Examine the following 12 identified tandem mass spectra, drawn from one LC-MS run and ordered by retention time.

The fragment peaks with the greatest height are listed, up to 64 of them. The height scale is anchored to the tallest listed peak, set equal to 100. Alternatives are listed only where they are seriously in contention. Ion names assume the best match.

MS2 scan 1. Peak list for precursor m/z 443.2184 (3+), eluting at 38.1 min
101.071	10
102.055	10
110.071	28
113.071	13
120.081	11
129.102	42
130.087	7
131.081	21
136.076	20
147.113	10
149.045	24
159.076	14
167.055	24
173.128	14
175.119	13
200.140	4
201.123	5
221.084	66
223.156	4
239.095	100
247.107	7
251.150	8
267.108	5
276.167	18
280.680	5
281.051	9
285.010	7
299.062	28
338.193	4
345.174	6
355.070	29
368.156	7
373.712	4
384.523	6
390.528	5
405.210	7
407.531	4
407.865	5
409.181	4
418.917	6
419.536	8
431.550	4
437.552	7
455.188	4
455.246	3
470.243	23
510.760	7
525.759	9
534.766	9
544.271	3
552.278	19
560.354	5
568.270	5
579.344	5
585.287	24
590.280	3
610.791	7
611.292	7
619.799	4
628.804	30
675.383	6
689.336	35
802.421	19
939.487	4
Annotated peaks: 102.06 = E immonium, 110.07 = H immonium, 120.08 = F immonium, 131.08 = a2, 159.08 = b2, 175.12 = y1, 276.17 = y2, 345.17 = y5++, 368.16 = internal-TEH, 390.53 = y9+++, 405.21 = y3, 419.54 = y10+++, 455.19 = internal-STEH, 470.24 = y7++, 525.76 = y8-H2O++, 534.77 = y8++, 552.28 = y4, 585.29 = y9++, 619.80 = y10-H2O++, 628.80 = y10++, 689.34 = y5, 802.42 = y6, 939.49 = y7
Top candidate: ASTEHLHFETR [almost certain]
Monoisotopic mass: 1326.6317 Da | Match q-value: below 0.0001

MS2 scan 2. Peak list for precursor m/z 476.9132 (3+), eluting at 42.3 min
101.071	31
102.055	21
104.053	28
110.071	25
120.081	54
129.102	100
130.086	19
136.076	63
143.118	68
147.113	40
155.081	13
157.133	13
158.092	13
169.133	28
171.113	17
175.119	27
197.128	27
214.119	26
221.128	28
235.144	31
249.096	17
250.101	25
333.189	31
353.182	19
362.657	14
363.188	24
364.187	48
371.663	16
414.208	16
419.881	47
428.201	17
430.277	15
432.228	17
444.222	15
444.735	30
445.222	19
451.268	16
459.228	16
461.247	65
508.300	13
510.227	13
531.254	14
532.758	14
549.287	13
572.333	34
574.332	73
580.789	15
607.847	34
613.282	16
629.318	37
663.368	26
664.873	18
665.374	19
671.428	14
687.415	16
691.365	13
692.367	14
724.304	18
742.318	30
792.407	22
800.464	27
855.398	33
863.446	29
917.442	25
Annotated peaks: 101.07 = Q immonium, 102.06 = E immonium, 104.05 = M immonium, 110.07 = H immonium, 158.09 = y1-NH3, 175.12 = y1, 333.19 = y3, 362.66 = b6-H2O++, 371.66 = b6++, 428.20 = b7++, 444.22 = y4-NH3, 461.25 = y4, 510.23 = b4, 574.33 = y5, 687.42 = y6, 724.30 = b6-H2O, 742.32 = b6, 855.40 = b7
Top candidate: KEHDMTILQTGR [almost certain]
Monoisotopic mass: 1427.7191 Da | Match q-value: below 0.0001

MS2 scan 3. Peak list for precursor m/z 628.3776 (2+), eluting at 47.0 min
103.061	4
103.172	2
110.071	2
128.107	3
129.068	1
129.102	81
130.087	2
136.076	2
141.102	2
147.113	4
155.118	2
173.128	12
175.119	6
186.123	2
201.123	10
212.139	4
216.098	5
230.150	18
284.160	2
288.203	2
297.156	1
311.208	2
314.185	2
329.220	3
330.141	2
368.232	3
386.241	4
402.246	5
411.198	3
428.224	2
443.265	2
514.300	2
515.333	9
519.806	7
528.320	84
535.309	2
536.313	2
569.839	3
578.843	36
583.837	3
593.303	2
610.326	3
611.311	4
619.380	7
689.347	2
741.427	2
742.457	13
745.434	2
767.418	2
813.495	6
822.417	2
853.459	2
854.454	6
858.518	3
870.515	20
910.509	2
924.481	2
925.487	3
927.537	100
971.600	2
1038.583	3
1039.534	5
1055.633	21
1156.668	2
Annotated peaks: 129.07 = internal-GA, 173.13 = a2, 175.12 = y1, 186.12 = internal-KG, 201.12 = b2, 212.14 = internal-TK-H2O, 230.15 = internal-TK, 288.20 = y2, 311.21 = b3-H2O, 314.19 = internal-KGGA, 329.22 = b3, 368.23 = b4-H2O, 386.24 = b4, 402.25 = y3, 443.27 = b5, 514.30 = b6, 515.33 = y4, 519.81 = y10-NH3++, 528.32 = y10++, 569.84 = y11-H2O++, 578.84 = y11++, 610.33 = b7-H2O, 611.31 = b7-NH3, 741.43 = b8, 742.46 = y6, 813.50 = y7, 870.52 = y8, 910.51 = y9-NH3, 927.54 = y9, 1055.63 = y10
Top candidate: VTKGGANIINLR [almost certain]
Monoisotopic mass: 1254.7408 Da | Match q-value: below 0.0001

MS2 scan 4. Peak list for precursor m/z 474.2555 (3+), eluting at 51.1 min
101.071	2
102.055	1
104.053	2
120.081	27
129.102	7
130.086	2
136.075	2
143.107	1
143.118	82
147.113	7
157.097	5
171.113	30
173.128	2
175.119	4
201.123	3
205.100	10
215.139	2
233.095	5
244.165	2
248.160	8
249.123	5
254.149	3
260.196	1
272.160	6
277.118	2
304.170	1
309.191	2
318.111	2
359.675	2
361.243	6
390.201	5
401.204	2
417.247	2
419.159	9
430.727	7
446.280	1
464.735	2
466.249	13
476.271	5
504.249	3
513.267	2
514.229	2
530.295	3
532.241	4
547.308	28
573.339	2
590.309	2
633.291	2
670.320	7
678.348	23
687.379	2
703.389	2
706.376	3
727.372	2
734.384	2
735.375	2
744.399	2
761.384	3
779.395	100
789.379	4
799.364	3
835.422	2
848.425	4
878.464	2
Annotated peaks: 102.06 = E immonium, 120.08 = F immonium, 175.12 = y1, 417.25 = y3, 513.27 = b5-NH3, 530.30 = b5, 573.34 = y5, 687.38 = y6, 727.37 = y7-NH3, 734.38 = b7, 744.40 = y7, 848.43 = b8
Top candidate: KSISNFGNVGLER [highly likely]
Monoisotopic mass: 1419.7470 Da | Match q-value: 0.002
Further peaks fit a co-eluting peptide: AVTMADITK, charge 2, m/z 475.25; its peaks: 147.11 = y1, 171.11 = b2, 248.16 = y2, 272.16 = b3, 361.24 = y3, 476.27 = y4, 547.31 = y5, 678.35 = y6, 779.40 = y7, 878.46 = y8

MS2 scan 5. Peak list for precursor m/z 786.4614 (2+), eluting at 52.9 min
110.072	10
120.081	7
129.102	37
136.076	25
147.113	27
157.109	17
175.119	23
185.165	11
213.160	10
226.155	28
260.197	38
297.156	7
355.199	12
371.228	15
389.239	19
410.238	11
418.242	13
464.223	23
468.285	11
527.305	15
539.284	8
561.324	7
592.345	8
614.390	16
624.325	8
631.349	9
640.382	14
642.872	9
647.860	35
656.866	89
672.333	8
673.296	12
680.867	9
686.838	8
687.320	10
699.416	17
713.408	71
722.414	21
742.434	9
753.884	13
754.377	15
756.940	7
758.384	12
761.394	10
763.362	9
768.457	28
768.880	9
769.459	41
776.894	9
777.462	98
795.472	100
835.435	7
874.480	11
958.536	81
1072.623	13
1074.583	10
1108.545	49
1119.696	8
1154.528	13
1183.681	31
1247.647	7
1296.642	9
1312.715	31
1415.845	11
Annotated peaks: 129.10 = y1-H2O, 136.08 = Y immonium, 147.11 = y1, 185.17 = internal-VI-CO, 213.16 = internal-VI, 226.16 = internal-PK, 260.20 = y2, 355.20 = internal-PKE, 371.23 = y3-H2O, 389.24 = y3, 468.29 = internal-PKEI, 592.35 = b10++, 614.39 = y5, 647.86 = b11-H2O++, 656.87 = b11++, 713.41 = b12++, 795.47 = b7, 958.54 = b8, 1183.68 = b10, 1312.72 = b11
Top candidate: RPVILTDYPKEIK [highly likely]
Monoisotopic mass: 1570.9083 Da | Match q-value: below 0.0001
Further peaks fit a co-eluting peptide: YSGRPVFSMEAATR, charge 2, m/z 786.39; its peaks: 175.12 = y1, 418.24 = y4, 464.22 = b4, 1108.55 = y10, 1154.53 = b10

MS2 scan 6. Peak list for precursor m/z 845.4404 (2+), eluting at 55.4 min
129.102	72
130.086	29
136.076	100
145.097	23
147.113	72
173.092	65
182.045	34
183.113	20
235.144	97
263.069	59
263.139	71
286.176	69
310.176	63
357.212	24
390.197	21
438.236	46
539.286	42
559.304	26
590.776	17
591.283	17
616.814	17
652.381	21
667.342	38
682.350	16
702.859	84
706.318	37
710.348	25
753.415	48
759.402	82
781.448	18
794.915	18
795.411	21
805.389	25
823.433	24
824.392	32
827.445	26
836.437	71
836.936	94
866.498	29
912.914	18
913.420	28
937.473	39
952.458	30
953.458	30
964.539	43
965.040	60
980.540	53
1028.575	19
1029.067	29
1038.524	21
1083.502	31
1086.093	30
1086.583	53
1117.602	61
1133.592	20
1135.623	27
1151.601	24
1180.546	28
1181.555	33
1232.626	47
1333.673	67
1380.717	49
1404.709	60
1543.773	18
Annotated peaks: 129.10 = y1-H2O, 130.09 = y1-NH3, 136.08 = Y immonium, 145.10 = a2, 147.11 = y1, 173.09 = b2, 286.18 = b3, 310.18 = y2, 357.21 = b4, 438.24 = y4, 539.29 = y5, 559.30 = y10++, 616.81 = y11++, 667.34 = y12++, 682.35 = b14-NH3++, 702.86 = y13++, 710.35 = b7, 753.42 = y7, 759.40 = y14++, 794.92 = y15++, 795.41 = y15++ isotope, 824.39 = b8, 836.44 = precursor-H2O++, 836.94 = precursor-NH3++, 866.50 = y8, 937.47 = b9, 980.54 = y9, 1038.52 = b10, 1117.60 = y10, 1133.59 = b11-H2O, 1151.60 = b11, 1232.63 = y11, 1333.67 = y12, 1380.72 = b14, 1404.71 = y13, 1543.77 = b15
Top candidate: TAIATDHNITLTGAYK [almost certain]
Monoisotopic mass: 1688.8733 Da | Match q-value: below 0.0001

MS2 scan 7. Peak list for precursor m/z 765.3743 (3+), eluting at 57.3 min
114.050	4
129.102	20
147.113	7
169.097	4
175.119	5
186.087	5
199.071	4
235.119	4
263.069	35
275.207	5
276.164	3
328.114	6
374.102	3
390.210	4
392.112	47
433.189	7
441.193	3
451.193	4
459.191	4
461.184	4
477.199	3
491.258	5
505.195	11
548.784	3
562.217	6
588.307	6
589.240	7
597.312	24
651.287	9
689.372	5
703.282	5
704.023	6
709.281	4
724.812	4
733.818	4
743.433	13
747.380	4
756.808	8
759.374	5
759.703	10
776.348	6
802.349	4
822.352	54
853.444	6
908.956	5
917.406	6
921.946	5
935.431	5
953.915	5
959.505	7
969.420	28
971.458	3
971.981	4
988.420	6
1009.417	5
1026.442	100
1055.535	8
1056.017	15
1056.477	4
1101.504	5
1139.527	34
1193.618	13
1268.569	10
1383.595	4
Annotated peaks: 129.10 = y1-H2O, 147.11 = y1, 199.07 = b2-CH4SO, 263.07 = b2, 275.21 = y2, 689.37 = y10++, 759.37 = precursor-H2O+++, 759.70 = precursor-NH3+++, 953.92 = b15++
Top candidate: M[Oxidation]DTDDIIPEYRFEHQLKK [highly likely]
Monoisotopic mass: 2293.1049 Da | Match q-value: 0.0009 | Protein's organism: Bacteroides thetaiotaomicron
Further peaks fit a co-eluting peptide: M[Oxidation]DELGFGNC[Carbamidomethyl]TNTR, charge 2, m/z 765.82; its peaks: 175.12 = y1, 390.21 = y3, 392.11 = b3, 491.26 = y4, 505.20 = b4, 562.22 = b5, 651.29 = y5, 709.28 = b6, 822.35 = y7, 969.42 = y8, 1026.44 = y9, 1139.53 = y10, 1268.57 = y11, 1383.60 = y12

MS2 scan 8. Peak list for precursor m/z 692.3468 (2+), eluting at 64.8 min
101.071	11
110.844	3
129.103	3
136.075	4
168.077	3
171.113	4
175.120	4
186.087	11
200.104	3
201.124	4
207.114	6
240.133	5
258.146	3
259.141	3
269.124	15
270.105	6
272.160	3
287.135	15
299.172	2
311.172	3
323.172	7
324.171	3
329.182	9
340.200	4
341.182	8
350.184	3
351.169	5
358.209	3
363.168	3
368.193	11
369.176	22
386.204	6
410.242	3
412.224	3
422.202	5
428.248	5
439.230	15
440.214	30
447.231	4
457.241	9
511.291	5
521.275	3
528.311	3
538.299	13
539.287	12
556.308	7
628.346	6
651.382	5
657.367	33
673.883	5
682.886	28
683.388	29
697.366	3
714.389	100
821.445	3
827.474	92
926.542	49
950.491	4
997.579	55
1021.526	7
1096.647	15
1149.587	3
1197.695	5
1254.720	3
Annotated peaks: 101.07 = Q immonium, 129.10 = y1-H2O, 136.08 = Y immonium, 207.11 = a2, 363.17 = b3, 821.45 = y7, 950.49 = y8, 1021.53 = y9, 1149.59 = y10
Top candidate: AYQAEMESIITK [highly likely]
Monoisotopic mass: 1382.6752 Da | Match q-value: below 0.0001 | Protein's organism: Bacteroides intestinalis
Further peaks fit a co-eluting peptide: QGTVAVIGPLGNTR, charge 2, m/z 691.89; its peaks: 175.12 = y1, 186.09 = b2, 287.14 = b3, 386.20 = b4, 447.23 = y4, 457.24 = b5, 556.31 = b6, 657.37 = y6, 714.39 = y7, 827.47 = y8, 926.54 = y9, 997.58 = y10, 1096.65 = y11, 1197.70 = y12, 1254.72 = y13

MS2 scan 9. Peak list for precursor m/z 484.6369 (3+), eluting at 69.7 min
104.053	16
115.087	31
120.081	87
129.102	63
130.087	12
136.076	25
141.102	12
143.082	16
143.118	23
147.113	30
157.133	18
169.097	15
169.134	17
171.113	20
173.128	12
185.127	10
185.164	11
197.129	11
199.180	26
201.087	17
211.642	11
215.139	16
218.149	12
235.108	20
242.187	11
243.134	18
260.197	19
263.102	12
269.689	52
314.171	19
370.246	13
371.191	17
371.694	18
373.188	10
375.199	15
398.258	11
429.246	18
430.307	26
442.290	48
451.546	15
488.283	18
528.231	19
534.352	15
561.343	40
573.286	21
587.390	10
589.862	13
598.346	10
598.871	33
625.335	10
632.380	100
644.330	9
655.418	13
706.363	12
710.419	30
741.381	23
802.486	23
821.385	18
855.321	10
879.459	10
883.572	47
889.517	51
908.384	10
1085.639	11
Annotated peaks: 115.09 = a2, 143.08 = b2, 370.25 = y3-NH3, 442.29 = y8++, 534.35 = y10++, 587.39 = y5, 589.86 = y11-H2O++, 598.87 = y11++, 655.42 = y12++, 883.57 = y8
Top candidate: AAIEALPAKISVIR [highly likely]
Monoisotopic mass: 1450.8871 Da | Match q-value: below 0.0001

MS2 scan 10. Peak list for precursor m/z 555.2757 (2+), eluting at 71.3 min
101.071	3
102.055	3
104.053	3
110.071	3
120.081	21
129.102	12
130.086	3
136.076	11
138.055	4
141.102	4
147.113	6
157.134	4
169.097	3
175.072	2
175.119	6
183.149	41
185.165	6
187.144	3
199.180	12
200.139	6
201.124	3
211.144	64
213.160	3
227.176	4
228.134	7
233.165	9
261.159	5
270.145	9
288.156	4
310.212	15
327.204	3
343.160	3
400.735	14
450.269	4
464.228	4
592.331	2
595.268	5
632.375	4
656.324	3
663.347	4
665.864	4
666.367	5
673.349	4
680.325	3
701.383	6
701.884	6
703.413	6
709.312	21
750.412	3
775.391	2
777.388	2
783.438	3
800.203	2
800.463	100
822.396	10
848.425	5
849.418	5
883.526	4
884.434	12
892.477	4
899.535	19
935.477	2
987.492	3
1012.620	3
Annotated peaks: 104.05 = M immonium, 175.07 = b2, 175.12 = y1, 270.15 = b3-H2O, 288.16 = b3, 464.23 = y4, 595.27 = y5, 709.31 = y6, 822.40 = y7, 935.48 = y8
Top candidate: SSLINMMTGR [highly likely]
Monoisotopic mass: 1108.5369 Da | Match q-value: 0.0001 | Protein's organism: Bacteroides intestinalis

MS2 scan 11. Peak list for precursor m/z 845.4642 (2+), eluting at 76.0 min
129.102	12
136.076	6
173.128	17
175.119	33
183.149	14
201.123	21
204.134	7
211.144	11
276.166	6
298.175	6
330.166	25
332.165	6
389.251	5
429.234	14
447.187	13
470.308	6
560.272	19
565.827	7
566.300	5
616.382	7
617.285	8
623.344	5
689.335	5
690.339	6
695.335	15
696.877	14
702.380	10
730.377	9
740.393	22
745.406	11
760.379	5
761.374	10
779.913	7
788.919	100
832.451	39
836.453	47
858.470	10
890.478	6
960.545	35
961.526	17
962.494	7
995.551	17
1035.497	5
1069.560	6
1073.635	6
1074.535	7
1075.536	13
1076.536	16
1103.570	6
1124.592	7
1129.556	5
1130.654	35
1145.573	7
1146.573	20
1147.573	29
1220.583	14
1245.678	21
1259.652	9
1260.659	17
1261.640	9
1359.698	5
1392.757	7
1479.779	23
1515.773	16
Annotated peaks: 175.12 = y1, 183.15 = a2, 211.14 = b2, 276.17 = y2, 298.18 = b3, 389.25 = y3, 447.19 = internal-PSFD, 560.27 = b5, 565.83 = y10++, 616.38 = y5, 623.34 = y11++, 696.88 = y12++, 702.38 = a7, 730.38 = b7, 740.39 = y13++, 779.91 = y14-H2O++, 788.92 = y14++, 832.45 = y7, 836.45 = precursor-H2O++, 858.47 = b8, 960.55 = y8, 1073.64 = y9, 1074.54 = b10, 1130.65 = y10, 1245.68 = y11, 1392.76 = y12, 1479.78 = y13
Top candidate: LPSFDGLKSENIITR [almost certain]
Monoisotopic mass: 1688.9097 Da | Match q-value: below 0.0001
Further peaks fit a co-eluting peptide: SLEVIANSLAGFNHSK, charge 2, m/z 843.94; its peaks: 201.12 = b2, 330.17 = b3, 429.23 = b4, 689.34 = y6, 1145.57 = y11

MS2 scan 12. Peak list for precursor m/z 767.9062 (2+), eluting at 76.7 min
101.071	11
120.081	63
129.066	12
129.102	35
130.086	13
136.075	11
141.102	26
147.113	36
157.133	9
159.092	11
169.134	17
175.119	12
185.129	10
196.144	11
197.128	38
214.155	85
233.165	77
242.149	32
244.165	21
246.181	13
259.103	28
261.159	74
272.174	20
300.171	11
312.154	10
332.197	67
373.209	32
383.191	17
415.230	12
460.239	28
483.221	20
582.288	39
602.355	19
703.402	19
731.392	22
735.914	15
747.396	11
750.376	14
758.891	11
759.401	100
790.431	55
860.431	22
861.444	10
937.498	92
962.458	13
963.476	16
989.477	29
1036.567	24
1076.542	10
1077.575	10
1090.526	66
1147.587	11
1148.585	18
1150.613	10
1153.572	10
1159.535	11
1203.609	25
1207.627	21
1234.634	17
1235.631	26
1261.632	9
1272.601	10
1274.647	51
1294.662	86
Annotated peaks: 120.08 = F immonium, 129.10 = y1-H2O, 130.09 = y1-NH3, 147.11 = y1, 157.13 = internal-LA-CO, 185.13 = internal-LA, 233.17 = a2, 261.16 = b2, 332.20 = b3, 373.21 = y3, 460.24 = y4, 731.39 = y7, 758.89 = precursor-H2O++, 860.43 = y8, 989.48 = y9, 1090.53 = y10, 1203.61 = y11, 1274.65 = y12
Top candidate: FLALTEEGTLSPEK [almost certain]
Monoisotopic mass: 1533.7926 Da | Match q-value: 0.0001 | Protein's organism: Bacteroides intestinalis

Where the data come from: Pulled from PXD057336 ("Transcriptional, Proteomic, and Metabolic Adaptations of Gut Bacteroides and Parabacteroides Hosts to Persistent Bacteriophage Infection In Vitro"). The study asks how gut Bacteroides and Parabacteroides hosts adapt to persistent phage infection (crAss-like and other phages), allowing phage and host to coexist. Four phage-host pairs were serially co-cultured with phage, or without phage as controls, for 5 days in FAB medium, with 4 biological replicates each. Cell pellets and culture supernatants were collected at mid-log phase on day 5 for proteomics. Proteins were proteolysed with trypsin. How were the spectra acquired? On Orbitrap Exploris 480, using HCD.